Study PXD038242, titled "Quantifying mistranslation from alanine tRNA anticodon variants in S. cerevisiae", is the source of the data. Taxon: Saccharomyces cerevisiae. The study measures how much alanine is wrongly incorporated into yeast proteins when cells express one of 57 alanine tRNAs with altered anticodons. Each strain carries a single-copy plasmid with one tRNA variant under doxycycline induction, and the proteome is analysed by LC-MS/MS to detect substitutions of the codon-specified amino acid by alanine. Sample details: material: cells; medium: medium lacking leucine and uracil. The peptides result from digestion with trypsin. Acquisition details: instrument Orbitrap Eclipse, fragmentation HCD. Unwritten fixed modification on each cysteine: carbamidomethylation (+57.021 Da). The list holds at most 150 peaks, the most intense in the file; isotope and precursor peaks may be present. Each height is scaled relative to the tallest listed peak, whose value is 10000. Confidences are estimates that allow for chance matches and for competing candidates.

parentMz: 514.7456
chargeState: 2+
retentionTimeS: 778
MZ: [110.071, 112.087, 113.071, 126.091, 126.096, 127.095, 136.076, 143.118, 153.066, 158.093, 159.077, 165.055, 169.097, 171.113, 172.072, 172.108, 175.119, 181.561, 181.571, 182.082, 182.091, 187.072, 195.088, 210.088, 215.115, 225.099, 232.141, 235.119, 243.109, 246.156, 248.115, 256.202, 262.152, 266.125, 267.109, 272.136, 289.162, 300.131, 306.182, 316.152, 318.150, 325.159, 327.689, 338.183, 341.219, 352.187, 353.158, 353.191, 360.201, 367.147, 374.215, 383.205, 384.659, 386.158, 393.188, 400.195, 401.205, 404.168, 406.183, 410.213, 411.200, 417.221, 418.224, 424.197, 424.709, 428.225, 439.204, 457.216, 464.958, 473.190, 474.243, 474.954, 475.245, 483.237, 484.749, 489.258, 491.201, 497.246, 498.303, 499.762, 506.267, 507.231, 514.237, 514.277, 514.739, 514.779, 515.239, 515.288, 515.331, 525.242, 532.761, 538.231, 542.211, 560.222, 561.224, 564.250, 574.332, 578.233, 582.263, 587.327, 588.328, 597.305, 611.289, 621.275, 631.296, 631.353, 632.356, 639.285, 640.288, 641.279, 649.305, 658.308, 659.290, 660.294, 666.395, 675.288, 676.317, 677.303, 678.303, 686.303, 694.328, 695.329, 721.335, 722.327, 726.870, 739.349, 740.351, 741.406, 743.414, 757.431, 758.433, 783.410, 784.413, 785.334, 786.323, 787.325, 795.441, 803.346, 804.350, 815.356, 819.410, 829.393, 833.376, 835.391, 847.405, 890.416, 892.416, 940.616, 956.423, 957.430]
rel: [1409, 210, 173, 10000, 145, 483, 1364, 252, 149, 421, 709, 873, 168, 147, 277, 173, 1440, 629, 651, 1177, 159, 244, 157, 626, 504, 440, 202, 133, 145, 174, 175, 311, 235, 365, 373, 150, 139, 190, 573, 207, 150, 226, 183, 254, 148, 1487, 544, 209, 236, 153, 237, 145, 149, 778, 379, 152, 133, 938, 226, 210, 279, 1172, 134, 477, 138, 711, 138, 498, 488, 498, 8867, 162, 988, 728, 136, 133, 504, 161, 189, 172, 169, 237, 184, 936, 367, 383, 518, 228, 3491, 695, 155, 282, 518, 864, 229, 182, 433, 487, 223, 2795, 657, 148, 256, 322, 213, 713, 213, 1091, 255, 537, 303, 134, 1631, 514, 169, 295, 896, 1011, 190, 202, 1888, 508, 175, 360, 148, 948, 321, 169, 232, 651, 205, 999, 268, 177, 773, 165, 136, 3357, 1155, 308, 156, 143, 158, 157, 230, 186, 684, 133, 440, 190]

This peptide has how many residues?
Its length is 8 residues.

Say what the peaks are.
182.08 = y1 +Y | 352.19 = y2 +K(+42.01) | 267.11 = b2 +EH | 404.17 = b3 +H | 491.20 = b4 +S | 578.23 = b5 +S | 677.30 = b6 +V | 847.41 = b7 +K(+42.01) | 386.16 = b3-H2O | 473.19 = b4-H2O | 560.22 = b5-H2O | 659.29 = b6-H2O | 829.39 = b7-H2O | 649.31 = a6 | 819.41 = a7 | 110.07 = imm H | 126.09 = imm K(ac)-NH3 | 136.08 = imm Y | 143.12 = imm K(ac) | 127.10 = imm K(ac)-NH3 13C | 353.19 = y2 13C | 561.22 = b5-H2O 13C | 660.29 = b6-H2O 13C | 678.30 = b6 13C

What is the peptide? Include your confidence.
EHHSSVK(+42.01)Y 99%

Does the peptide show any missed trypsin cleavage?
Zero.

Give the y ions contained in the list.
y1 and y2.

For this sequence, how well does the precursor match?
A theoretical m/z of 514.7434 puts the error at +4.2 ppm.